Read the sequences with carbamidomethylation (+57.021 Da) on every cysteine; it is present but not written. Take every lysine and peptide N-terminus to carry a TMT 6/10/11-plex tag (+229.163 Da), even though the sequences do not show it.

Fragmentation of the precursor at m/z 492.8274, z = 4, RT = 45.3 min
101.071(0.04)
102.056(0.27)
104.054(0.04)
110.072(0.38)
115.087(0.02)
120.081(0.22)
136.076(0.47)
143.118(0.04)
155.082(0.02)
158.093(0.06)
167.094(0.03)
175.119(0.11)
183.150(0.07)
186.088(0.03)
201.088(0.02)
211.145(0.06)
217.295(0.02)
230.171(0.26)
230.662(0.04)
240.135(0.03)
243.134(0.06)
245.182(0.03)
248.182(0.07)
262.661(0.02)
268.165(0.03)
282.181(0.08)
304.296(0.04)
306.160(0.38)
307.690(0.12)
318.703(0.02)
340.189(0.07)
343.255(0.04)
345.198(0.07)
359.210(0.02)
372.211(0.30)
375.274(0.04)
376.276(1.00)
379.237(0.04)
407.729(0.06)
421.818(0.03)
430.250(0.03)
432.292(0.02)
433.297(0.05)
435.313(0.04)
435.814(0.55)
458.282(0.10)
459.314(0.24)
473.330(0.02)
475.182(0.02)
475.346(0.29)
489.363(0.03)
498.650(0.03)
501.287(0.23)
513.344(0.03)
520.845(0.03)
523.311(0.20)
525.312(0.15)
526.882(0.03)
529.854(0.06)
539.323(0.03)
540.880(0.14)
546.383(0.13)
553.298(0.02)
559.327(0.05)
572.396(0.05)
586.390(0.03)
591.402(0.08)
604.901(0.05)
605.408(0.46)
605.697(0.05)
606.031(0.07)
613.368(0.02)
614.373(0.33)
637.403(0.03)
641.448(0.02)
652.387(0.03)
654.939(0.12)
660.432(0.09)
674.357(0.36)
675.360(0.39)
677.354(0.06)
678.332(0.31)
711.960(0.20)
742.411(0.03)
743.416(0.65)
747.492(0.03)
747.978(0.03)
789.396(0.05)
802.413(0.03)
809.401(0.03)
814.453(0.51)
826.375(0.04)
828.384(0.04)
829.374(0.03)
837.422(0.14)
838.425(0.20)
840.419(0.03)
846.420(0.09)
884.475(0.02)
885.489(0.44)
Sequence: LGLKPLEVNAVK
How sure: confident, 99%
Competing matches: none
Monoisotopic mass: 1967.2752 Da | Mass error: +2.7 ppm | Explained intensity: 29% | Cleavages seen: 8 of 11 | Protein: U4/U6.U5 tri-snRNP-associated protein 1 (Sart1, Q5XIW8) | Position in protein: 130-141 | Species: Rattus norvegicus | Measured neutral mass: 1967.280 Da | Residues whose order the peaks leave open: G2-K4, P5-L6
Peaks accounted for:
mz,ion
102.056,Imm-E
230.171,cleaved tag
340.189,internal-PLE
343.255,b1
376.276,y1
435.814,b4(2+)
475.346,y2
540.880,b6(2+)
546.383,y3
553.298,internal-PLEVN
605.408,b7(2+)
654.939,b8(2+)
660.432,y4
711.960,b9(2+)

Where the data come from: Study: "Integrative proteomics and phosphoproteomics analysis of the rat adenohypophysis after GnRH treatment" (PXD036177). This sample is of Rattus norvegicus origin. Sample conditions: material: adenohypophysis; multiplexed conditions: negative control and GnRH (gonadorelin) treated. The digestion used trypsin. Instrument and fragmentation method: Q Exactive HF, HCD.